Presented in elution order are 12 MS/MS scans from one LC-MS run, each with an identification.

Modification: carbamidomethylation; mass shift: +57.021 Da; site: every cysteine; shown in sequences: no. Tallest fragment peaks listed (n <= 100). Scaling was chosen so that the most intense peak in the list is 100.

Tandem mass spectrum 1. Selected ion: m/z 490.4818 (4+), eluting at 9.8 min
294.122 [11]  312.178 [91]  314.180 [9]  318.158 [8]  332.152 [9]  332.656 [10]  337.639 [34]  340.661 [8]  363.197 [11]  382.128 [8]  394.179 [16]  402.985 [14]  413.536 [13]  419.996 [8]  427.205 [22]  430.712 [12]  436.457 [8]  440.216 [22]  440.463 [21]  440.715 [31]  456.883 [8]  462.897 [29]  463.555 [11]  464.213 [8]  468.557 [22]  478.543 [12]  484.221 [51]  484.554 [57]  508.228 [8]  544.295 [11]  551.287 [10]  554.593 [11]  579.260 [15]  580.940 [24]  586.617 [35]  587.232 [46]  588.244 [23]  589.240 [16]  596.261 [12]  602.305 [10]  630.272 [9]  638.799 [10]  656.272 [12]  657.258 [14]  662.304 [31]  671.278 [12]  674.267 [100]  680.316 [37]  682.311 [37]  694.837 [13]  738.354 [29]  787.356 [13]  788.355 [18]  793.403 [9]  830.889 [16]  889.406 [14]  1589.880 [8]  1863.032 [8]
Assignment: SNPNASADDVKSHAESTTK - fairly confident, 90%
Ion assignments:
- 430.712: y8²⁺
- 544.295: y10²⁺
- 363.197: y10³⁺
- 694.837: y13²⁺
- 463.555: y13³⁺
- 738.354: y14²⁺
- 830.889: y16²⁺
- 586.617: y17³⁺
- 440.216: y17⁴⁺
- 484.221: b5
- 662.304: b13²⁺
- 440.463: y17⁴⁺ isotope
- 440.715: y17⁴⁺ 2nd isotope
Another precursor seems to contribute: KM(+15.99)MTATLSCDHR [z=3] - y2 312.178, y3 427.205, b4 508.228, y5 674.267, b6 680.316, y6 787.356, b7 793.403

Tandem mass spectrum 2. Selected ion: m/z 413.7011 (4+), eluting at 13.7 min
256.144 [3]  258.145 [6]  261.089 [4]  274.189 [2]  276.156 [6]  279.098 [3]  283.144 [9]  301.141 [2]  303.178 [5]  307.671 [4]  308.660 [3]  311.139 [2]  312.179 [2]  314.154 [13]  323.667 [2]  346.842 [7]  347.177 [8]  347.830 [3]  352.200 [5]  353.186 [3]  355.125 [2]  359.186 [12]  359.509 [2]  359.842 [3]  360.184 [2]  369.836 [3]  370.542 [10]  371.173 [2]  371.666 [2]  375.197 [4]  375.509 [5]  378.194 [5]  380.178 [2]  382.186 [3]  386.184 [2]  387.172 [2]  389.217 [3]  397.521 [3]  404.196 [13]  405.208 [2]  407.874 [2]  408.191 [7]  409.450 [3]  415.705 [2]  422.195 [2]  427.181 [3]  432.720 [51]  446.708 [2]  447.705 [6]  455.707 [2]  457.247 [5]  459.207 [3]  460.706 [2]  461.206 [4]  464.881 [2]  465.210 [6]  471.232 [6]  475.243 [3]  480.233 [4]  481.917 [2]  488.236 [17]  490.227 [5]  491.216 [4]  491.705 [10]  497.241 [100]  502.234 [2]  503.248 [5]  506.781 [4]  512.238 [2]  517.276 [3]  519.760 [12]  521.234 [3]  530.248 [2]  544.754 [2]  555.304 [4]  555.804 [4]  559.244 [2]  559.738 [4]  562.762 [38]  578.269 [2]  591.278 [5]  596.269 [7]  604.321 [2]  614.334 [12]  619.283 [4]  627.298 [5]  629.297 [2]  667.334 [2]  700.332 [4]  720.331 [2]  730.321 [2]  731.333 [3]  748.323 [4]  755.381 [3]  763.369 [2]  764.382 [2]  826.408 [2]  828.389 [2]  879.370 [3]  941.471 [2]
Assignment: QIQEDPWHRADEK - fairly confident, 90%
Ion assignments:
- 276.156: y2
- 755.381: y6
- 378.194: y6²⁺
- 941.471: y7
- 471.232: y7²⁺
- 519.760: y8²⁺
- 346.842: y8³⁺
- 258.145: y2-H2O
- 352.200: b3-H2O
- 353.186: b3-NH3
- 596.269: b5-H2O
- 409.450: parent-NH3⁴⁺
- 347.177: y8³⁺ isotope

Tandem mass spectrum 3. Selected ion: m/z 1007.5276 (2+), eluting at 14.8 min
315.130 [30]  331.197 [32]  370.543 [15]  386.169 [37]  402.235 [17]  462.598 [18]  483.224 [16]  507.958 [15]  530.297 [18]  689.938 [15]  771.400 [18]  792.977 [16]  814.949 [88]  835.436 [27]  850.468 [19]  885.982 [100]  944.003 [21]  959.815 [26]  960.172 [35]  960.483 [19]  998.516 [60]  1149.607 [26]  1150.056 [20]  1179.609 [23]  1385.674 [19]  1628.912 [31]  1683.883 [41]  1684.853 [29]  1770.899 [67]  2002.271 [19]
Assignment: GADAAPPVRPPAGGAQAGAASPK - fairly confident, 90%
Ion assignments:
- 331.197: y3
- 402.235: y4
- 530.297: y6
- 1179.609: y14
- 1628.912: y18
- 814.949: y18²⁺
- 850.468: y19²⁺
- 885.982: y20²⁺
- 315.130: b4
- 386.169: b5
- 483.224: b6
- 835.436: b9
- 771.400: b18²⁺
- 1683.883: b20
- 1770.899: b21
- 998.516: parent-H2O²⁺

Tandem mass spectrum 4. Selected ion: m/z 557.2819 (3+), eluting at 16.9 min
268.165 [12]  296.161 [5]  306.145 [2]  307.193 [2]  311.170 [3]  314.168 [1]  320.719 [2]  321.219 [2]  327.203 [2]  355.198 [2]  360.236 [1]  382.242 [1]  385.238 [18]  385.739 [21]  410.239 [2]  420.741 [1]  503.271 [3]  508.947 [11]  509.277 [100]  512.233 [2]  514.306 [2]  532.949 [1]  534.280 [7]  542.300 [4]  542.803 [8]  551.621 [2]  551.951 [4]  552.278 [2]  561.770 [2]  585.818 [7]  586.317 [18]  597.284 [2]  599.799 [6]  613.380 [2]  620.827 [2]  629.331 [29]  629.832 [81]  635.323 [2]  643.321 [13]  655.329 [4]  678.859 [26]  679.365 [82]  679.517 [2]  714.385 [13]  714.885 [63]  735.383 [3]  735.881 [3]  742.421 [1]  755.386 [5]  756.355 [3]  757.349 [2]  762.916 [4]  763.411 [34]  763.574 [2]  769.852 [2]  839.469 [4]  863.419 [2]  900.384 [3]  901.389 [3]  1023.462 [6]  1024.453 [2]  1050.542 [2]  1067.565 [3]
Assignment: EALASMGGNPDKINPR - fairly confident, 90%
Ion assignments:
- 742.421: y6
- 839.469: y7
- 1067.565: y10
- 534.280: y10²⁺
- 599.799: y11²⁺
- 643.321: y12²⁺
- 735.383: y14²⁺
- 314.168: b3
- 1050.542: y10-NH3
- 296.161: b3-H2O
- 735.881: y14²⁺ isotope

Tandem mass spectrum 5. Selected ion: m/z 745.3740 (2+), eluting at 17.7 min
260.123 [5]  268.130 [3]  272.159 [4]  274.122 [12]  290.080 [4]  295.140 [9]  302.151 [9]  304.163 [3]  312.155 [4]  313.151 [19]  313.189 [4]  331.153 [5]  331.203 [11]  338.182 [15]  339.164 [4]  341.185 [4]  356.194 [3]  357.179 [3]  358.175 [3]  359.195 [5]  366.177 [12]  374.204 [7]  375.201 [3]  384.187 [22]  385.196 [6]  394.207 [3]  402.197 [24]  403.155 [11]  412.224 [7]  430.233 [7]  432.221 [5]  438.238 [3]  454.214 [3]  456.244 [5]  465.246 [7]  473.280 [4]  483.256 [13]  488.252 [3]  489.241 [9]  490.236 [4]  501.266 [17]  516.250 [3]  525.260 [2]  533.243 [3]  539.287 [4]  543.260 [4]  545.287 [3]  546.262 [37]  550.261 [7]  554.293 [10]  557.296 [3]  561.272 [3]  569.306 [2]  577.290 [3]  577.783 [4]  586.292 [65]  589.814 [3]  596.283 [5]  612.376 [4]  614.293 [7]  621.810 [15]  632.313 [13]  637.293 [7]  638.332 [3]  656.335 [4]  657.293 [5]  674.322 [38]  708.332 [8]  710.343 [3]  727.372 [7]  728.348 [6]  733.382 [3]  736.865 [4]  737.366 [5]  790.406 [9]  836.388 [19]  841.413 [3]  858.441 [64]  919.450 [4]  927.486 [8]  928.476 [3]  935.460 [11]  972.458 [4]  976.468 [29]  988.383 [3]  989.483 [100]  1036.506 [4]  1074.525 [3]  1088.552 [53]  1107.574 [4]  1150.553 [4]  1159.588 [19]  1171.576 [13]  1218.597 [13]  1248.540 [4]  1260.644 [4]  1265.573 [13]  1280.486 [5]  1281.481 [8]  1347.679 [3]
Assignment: AASTAVMIAQGGGAER - confident, 99%
Ion assignments:
- 304.163: y2
- 375.201: y3
- 432.221: y4
- 489.241: y5
- 546.262: y6
- 674.322: y7
- 858.441: y9
- 989.483: y10
- 1088.552: y11
- 1159.588: y12
- 1260.644: y13
- 1347.679: y14
- 402.197: b5
- 501.266: b6
- 632.313: b7
- 358.175: y3-NH3
- 657.293: y7-NH3
- 841.413: y9-NH3
- 972.458: y10-NH3
- 621.810: y13-H2O²⁺
- 313.151: b4-H2O
- 384.187: b5-H2O
- 483.256: b6-H2O
- 614.293: b7-H2O
- 727.372: b8-H2O
- 374.204: a5
- 736.865: parent-NH3²⁺
- 260.123: int AST
- 272.159: int TAV
- 302.151: int AVM
- 313.189: int IAQ
- 359.195: int STAV
- 737.366: parent-NH3²⁺ isotope
Another precursor seems to contribute: LCEIGEGTSEIQR [z=2] - b2 274.122, b4 516.250, y6 733.382, y7 790.406, y8 919.450, y9 976.468, y11 1218.597

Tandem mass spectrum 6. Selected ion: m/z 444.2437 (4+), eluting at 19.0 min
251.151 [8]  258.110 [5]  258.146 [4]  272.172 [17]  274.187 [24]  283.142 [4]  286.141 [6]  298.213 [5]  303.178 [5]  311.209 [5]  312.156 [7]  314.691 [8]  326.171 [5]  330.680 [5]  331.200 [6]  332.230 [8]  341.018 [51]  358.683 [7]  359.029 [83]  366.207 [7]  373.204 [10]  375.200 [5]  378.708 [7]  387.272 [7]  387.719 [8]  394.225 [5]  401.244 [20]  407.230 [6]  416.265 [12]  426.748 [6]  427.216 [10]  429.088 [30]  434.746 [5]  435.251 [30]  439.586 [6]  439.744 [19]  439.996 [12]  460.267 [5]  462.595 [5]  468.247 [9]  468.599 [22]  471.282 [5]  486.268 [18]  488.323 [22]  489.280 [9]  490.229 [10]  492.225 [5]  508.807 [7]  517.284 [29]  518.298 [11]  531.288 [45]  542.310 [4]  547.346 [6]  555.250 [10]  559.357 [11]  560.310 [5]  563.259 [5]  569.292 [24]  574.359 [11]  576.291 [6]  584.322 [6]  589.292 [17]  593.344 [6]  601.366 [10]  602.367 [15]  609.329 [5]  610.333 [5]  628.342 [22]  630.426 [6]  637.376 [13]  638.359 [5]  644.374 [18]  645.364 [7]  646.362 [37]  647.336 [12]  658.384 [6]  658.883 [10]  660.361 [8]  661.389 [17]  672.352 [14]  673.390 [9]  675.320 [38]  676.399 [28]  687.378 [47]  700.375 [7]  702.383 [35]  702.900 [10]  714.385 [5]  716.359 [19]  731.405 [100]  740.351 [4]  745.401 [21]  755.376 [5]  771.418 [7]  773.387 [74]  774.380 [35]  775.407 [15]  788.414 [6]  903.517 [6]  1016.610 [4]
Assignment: QEISDGKIELSELKGK - confident, 99%
Ion assignments:
- 332.230: y3
- 574.359: y5
- 661.389: y6
- 331.200: y6²⁺
- 903.517: y8
- 1016.610: y9
- 508.807: y9²⁺
- 601.366: y11²⁺
- 401.244: y11³⁺
- 658.883: y12²⁺
- 439.586: y12³⁺
- 702.383: y13²⁺
- 468.599: y13³⁺
- 258.110: b2
- 644.374: y6-NH3
- 555.250: b5-H2O
- 740.351: b7-H2O
- 439.744: parent-H2O⁴⁺
- 439.996: parent-NH3⁴⁺

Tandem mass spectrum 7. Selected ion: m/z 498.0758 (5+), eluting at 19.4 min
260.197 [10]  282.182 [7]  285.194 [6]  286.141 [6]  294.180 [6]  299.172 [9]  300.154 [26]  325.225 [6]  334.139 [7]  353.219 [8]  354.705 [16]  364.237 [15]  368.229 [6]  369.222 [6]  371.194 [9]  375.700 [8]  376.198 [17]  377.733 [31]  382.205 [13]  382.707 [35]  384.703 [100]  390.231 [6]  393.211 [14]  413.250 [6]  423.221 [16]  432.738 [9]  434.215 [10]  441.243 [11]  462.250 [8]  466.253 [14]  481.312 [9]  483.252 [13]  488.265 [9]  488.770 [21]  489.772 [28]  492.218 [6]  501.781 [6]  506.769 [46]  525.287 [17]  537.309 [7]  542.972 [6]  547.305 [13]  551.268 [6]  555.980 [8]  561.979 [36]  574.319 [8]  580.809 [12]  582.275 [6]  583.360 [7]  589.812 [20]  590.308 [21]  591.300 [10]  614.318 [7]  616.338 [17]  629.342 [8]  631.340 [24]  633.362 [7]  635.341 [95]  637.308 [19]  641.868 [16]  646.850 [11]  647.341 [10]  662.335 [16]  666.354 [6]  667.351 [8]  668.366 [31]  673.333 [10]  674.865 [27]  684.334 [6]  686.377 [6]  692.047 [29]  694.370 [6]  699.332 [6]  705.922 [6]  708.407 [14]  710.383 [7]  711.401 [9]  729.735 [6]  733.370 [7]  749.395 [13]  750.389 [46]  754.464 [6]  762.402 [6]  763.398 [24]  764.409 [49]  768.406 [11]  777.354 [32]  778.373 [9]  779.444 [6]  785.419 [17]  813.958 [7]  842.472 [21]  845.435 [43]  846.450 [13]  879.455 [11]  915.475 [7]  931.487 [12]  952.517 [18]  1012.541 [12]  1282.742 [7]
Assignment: GEIIAVGYGSEKPLVKPDDTAAKK - fairly confident, 90%
Ion assignments:
- 633.362: y6
- 845.435: y8
- 423.221: y8²⁺
- 1282.742: y12
- 641.868: y12²⁺
- 705.922: y13²⁺
- 813.958: y15²⁺
- 542.972: y15³⁺
- 842.472: y16²⁺
- 561.979: y16³⁺
- 616.338: y17³⁺
- 952.517: y18²⁺
- 635.341: y18³⁺
- 668.366: y19³⁺
- 692.047: y20³⁺
- 729.735: y21³⁺
- 300.154: b3
- 915.475: y17-NH3²⁺
- 785.419: b8-H2O
- 325.225: int VKP

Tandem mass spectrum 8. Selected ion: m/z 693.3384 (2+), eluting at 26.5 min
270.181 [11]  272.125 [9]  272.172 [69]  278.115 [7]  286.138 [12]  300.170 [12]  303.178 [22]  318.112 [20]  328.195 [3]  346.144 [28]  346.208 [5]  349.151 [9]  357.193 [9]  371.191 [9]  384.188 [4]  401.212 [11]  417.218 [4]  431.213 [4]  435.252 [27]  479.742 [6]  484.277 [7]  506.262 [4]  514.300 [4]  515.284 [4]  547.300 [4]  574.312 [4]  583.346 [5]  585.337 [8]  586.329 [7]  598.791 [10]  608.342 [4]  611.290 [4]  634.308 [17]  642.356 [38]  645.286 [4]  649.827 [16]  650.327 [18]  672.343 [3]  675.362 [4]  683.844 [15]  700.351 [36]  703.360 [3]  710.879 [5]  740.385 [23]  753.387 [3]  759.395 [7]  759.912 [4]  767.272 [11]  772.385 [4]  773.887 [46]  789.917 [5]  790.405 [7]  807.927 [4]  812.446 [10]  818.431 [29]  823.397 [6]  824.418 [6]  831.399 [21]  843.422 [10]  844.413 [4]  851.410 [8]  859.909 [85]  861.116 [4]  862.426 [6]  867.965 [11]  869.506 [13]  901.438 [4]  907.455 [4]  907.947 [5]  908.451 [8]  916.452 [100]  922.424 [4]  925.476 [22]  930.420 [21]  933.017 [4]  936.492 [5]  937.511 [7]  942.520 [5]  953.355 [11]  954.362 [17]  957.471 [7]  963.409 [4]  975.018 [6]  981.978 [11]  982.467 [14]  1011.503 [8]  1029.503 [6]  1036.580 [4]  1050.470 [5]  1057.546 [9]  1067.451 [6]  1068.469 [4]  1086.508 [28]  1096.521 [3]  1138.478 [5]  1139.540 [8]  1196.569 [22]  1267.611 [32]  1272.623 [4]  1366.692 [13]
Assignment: IWGVGLDEEDPR - fairly confident, 90%
Ion assignments:
- 272.172: y2
- 645.286: y5
- 930.420: y8
- 1086.508: y10
- 300.170: b2
- 357.193: b3

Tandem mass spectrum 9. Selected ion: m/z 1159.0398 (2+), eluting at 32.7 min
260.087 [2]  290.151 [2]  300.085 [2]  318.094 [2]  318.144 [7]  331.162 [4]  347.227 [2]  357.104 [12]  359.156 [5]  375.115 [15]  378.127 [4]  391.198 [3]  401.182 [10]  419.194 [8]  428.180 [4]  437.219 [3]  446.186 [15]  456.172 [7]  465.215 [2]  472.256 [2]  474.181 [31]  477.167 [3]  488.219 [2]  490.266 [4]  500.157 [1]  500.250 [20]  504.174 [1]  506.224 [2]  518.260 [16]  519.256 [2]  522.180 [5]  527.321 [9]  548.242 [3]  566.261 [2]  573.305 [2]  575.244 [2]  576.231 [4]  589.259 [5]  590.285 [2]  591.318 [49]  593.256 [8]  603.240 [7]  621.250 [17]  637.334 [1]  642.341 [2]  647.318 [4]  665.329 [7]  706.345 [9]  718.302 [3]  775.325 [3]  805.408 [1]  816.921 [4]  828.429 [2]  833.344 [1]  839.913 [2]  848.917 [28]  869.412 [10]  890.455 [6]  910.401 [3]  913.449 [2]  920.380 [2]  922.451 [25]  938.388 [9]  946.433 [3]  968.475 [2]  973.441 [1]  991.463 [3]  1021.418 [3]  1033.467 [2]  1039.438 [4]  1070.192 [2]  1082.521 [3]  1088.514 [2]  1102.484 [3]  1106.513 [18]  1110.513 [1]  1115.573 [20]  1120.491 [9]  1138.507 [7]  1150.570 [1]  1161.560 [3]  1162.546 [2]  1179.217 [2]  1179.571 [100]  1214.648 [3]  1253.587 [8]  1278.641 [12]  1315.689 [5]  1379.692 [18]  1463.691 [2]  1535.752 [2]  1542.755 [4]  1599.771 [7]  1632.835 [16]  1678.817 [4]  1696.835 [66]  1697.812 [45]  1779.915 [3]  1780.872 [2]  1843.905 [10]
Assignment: DDSGVFPGYTVPNVYDPM(+15.99)ISK - confident, 99%
Ion assignments:
- 347.227: y3
- 591.318: y5
- 706.345: y6
- 869.412: y7
- 968.475: y8
- 1082.521: y9
- 1179.571: y10
- 590.285: y10²⁺
- 1278.641: y11
- 1379.692: y12
- 1542.755: y13
- 1599.771: y14
- 1696.835: y15
- 848.917: y15²⁺
- 1843.905: y16
- 922.451: y16²⁺
- 318.094: b3
- 375.115: b4
- 474.181: b5
- 621.250: b6
- 718.302: b7
- 775.325: b8
- 938.388: b9
- 1039.438: b10
- 1138.507: b11
- 527.321: y5-CH4SO
- 573.305: y5-H2O
- 805.408: y7-CH4SO
- 1115.573: y10-CH4SO
- 1161.560: y10-H2O
- 1162.546: y10-NH3
- 1214.648: y11-CH4SO
- 1315.689: y12-CH4SO
- 1632.835: y15-CH4SO
- 1678.817: y15-H2O
- 816.921: y15-CH4SO²⁺
- 839.913: y15-H2O²⁺
- 890.455: y16-CH4SO²⁺
- 913.449: y16-H2O²⁺
- 300.085: b3-H2O
- 357.104: b4-H2O
- 456.172: b5-H2O
- 603.240: b6-H2O
- 920.380: b9-H2O
- 1021.418: b10-H2O
- 1120.491: b11-H2O
- 446.186: a5
- 593.256: a6
- 1110.513: a11
- 260.087: int DSG
- 318.144: int PGY
- 359.156: int DSGV
- 391.198: int SGVF
- 419.194: int PGYT
- 465.215: int FPGY
- 518.260: int PGYTV
- 589.259: int PNVYD

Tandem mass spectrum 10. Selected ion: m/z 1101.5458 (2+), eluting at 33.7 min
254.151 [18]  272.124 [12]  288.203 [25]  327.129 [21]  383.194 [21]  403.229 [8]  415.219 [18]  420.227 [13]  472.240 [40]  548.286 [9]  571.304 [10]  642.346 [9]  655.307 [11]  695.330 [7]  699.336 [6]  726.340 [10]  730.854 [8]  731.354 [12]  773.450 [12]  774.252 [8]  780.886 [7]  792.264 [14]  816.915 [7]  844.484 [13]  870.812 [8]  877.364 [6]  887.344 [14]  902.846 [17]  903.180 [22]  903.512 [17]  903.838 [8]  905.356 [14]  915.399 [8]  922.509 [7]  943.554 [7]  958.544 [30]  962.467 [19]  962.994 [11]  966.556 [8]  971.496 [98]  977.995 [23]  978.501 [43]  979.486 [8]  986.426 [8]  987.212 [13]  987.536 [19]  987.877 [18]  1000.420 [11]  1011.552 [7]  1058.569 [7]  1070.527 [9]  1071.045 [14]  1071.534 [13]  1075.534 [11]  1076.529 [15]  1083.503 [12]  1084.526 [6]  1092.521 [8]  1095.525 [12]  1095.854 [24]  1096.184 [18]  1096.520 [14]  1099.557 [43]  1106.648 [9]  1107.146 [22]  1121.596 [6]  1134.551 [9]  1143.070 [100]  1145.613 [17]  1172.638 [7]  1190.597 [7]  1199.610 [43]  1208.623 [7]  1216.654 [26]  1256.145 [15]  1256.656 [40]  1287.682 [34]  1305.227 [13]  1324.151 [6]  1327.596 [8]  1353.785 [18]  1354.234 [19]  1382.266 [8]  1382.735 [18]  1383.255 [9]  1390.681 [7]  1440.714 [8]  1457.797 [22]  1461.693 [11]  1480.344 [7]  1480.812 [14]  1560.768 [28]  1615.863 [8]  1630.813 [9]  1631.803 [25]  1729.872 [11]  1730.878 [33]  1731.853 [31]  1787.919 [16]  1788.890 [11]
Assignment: MEPGGDSAGLAASDVAGTLVDLR - fairly confident, 90%
Ion assignments:
- 288.203: y2
- 403.229: y3
- 773.450: y7
- 844.484: y8
- 943.554: y9
- 1058.569: y10
- 1145.613: y11
- 1216.654: y12
- 1287.682: y13
- 1457.797: y15
- 1615.863: y17
- 1730.878: y18
- 1787.919: y19
- 971.496: y21²⁺
- 915.399: b10
- 986.426: b11
- 1199.610: y12-NH3
- 962.994: y21-NH3²⁺
- 1092.521: parent-H2O²⁺
- 327.129: int PGGD

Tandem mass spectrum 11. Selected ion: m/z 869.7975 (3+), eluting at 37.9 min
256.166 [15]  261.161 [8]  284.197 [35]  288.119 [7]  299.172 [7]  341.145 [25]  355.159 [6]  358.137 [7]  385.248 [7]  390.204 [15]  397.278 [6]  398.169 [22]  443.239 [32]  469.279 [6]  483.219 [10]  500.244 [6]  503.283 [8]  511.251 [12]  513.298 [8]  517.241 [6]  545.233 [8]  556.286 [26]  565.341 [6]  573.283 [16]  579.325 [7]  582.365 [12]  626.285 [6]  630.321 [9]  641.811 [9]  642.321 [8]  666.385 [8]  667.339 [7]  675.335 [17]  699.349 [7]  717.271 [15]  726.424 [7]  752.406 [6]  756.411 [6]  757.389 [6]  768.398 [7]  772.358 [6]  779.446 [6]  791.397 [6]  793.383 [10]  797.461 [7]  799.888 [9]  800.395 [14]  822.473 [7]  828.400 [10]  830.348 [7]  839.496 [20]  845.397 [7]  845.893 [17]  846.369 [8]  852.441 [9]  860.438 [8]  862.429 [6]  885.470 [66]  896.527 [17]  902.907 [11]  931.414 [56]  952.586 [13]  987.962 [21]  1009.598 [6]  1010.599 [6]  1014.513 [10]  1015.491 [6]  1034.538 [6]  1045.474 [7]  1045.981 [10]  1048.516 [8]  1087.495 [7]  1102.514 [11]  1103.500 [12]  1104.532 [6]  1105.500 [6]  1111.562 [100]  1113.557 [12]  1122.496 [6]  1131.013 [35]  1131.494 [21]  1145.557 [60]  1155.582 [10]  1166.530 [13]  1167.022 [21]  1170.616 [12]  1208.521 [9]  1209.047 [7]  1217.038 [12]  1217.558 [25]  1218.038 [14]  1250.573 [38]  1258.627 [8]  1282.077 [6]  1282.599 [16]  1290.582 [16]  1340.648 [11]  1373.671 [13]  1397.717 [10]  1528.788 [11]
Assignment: ALALNVTGVLGPQDFPEPIGDASTPK - fairly confident, 90%
Ion assignments:
- 503.283: y5
- 675.335: y7
- 885.470: y9
- 443.239: y9²⁺
- 1014.513: y10
- 1111.562: y11
- 556.286: y11²⁺
- 1258.627: y12
- 1373.671: y13
- 799.888: y15²⁺
- 828.400: y16²⁺
- 256.166: b3
- 582.365: b6
- 839.496: b9
- 952.586: b10
- 1009.598: b11
- 565.341: b6-NH3
- 666.385: b7-NH3
- 822.473: b9-NH3
- 299.172: int ALN
- 341.145: int PQD
- 398.169: int GPQD
- 800.395: y15²⁺ isotope
- 1010.599: b11 isotope

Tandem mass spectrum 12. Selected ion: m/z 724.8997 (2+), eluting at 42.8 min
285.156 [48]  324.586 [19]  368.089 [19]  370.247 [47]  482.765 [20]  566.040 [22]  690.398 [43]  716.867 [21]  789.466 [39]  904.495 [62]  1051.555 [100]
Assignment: GAVGIFDVAMTVLR - fairly confident, 90%
Ion assignments:
- 690.398: y6
- 789.466: y7
- 904.495: y8
- 1051.555: y9
- 285.156: b4
- 370.247: y3-NH3

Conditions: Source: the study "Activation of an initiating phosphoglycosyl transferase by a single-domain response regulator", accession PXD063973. In terms of species, the sample is from Myxococcus xanthus DK 1622. Experimental condition: strain: DK1622 background; material: cells. The peptides result from digestion with trypsin. The measurements used Orbitrap Exploris 480 as the mass spectrometer and HCD for fragmentation.